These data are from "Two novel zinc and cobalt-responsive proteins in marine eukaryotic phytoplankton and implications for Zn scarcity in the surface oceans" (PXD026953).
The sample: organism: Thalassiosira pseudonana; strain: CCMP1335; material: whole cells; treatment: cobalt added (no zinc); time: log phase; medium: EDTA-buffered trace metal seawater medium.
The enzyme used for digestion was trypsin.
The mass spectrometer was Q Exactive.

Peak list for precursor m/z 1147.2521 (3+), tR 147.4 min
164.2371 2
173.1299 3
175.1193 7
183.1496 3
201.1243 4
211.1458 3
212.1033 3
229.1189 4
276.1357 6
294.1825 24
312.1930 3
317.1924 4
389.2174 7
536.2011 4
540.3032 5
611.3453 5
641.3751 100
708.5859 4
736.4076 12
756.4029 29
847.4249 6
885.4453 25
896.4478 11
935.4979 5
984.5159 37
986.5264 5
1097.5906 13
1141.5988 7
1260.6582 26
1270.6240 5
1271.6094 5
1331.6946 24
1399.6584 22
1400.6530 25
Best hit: QFLSFIQADGYEPLTVEAVAYLVEDPNLAAR (prob. 0.99)
Mods: none
Calculated monoisotopic mass: 3438.7347 Da
Precursor mass error: -0.1 ppm
Share of listed intensity explained: 93%
Bonds covered: 15 of 30
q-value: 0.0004
From protein: Uncharacterized protein (THAPSDRAFT_22483, B8C0M3)
Location: 687-717
Stretches of unproven order: Q1-F2, S4-I6, Q7-A8, D9-Y11, P13-V19, P26-L28
Labelled peaks: internal-LS-28 at 173.1299 | y1 at 175.1193 | internal-PL-28 at 183.1496 | internal-LS at 201.1243 | internal-PL at 211.1458 | internal-PN at 212.1033 | internal-VE at 229.1189 | b2 at 276.1357 | internal-PLT-18 at 294.1825 | internal-PLT at 312.1930 | y3 at 317.1924 | b3 at 389.2174 | y10-18^2+ at 540.3032 | internal-PLTVEA at 611.3453 | y6 at 641.3751 | b6 at 736.4076 | y7 at 756.4029 | b7-17 at 847.4249 | y8 at 885.4453 | b8 at 935.4979 | y9 at 984.5159 | y10 at 1097.5906 | p-17^3+ at 1141.5988 | y11 at 1260.6582 | b11 at 1270.6240 | y12 at 1331.6946 | b12 at 1399.6584 | b12 isotope at 1400.6530